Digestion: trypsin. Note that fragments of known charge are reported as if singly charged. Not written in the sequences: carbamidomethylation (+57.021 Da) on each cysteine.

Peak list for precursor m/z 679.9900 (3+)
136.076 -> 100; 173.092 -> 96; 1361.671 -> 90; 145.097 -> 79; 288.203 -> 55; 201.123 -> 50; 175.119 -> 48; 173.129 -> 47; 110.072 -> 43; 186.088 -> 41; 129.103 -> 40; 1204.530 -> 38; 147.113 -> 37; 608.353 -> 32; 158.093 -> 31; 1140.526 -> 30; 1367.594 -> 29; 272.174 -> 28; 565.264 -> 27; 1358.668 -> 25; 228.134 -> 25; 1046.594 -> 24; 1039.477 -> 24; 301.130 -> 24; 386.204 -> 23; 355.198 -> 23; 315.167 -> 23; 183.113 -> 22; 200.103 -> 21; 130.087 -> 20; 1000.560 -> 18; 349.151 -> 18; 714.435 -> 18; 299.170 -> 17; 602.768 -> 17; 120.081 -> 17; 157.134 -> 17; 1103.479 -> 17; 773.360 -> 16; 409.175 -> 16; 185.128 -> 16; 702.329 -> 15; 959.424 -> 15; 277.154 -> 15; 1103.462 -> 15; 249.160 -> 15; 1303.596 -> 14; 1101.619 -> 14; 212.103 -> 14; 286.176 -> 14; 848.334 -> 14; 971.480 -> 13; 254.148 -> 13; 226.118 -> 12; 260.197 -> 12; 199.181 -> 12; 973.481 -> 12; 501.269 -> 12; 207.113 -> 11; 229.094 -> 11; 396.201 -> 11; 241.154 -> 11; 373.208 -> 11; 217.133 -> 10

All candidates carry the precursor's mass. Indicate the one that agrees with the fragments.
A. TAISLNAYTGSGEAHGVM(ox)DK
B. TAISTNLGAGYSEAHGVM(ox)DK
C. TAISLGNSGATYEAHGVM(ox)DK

Best fit: A
Matched b and y ions by option: 13 for A, 8 for B and 9 for C.

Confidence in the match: 99%
Peak assignments: imm(Y) = 136.076 | b2 = 173.092 | a2 = 145.097 | imm(H) = 110.072 | y1-H2O = 129.103 | y12 = 1204.530 | y1 = 147.113 | y12-CH4SO = 1140.526 | y13 = 1367.594 | y5 = 565.264 | y11-CH4SO = 1039.477 | int SLNA = 386.204 | b4-H2O = 355.198 | int SLN = 315.167 | y1-NH3 = 130.087 | int NAY = 349.151 | int LNA = 299.170 | y12++ = 602.768 | y11 = 1103.479 | y7 = 773.360 | y3 = 409.175 | y6 = 702.329 | y9 = 959.424 | y13-CH4SO = 1303.596 | b3 = 286.176 | y5-CH4SO = 501.269 | b4 = 373.208